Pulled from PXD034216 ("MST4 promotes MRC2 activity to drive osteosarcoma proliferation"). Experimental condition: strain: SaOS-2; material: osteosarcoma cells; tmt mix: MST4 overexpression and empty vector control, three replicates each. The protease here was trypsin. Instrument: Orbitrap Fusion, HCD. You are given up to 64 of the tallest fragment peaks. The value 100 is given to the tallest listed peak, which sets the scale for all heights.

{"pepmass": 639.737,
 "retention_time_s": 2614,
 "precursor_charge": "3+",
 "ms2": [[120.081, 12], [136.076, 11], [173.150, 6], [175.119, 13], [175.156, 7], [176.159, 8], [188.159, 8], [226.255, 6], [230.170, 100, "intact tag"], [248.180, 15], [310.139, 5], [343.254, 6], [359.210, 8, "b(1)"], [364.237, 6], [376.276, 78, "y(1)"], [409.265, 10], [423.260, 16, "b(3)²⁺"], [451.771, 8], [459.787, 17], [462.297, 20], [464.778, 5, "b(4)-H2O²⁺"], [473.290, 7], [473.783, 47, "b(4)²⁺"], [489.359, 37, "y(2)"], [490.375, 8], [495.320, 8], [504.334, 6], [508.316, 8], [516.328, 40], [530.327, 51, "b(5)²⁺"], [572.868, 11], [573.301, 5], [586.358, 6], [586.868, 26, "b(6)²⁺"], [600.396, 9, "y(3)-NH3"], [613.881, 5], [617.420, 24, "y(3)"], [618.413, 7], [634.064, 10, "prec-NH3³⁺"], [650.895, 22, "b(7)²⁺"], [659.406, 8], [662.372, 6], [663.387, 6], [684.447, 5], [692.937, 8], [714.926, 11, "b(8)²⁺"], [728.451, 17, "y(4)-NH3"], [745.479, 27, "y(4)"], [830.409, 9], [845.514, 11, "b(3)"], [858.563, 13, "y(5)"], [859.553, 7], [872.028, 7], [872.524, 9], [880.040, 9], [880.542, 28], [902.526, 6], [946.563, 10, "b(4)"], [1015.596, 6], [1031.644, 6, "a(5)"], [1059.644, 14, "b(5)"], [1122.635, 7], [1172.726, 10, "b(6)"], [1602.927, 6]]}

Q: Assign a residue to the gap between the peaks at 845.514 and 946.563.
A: They sit 101.049 apart, and that matches threonine (T) (residue mass 101.048).

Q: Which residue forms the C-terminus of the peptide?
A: Lysine, written K.

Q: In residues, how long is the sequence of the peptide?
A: 10 amino acid residues.

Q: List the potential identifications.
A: [+229.1629]-EK[+229.1629]ETLIQQLK[+229.1629]
Estimated confidence: 99%
Could also be: none found

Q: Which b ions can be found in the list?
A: b1, b3, b4, b5, b6, b7 and b8.

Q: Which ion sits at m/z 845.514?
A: The identity of the m/z 845.514 peak is b(3): the first 3 residues (EKE), charge 1+.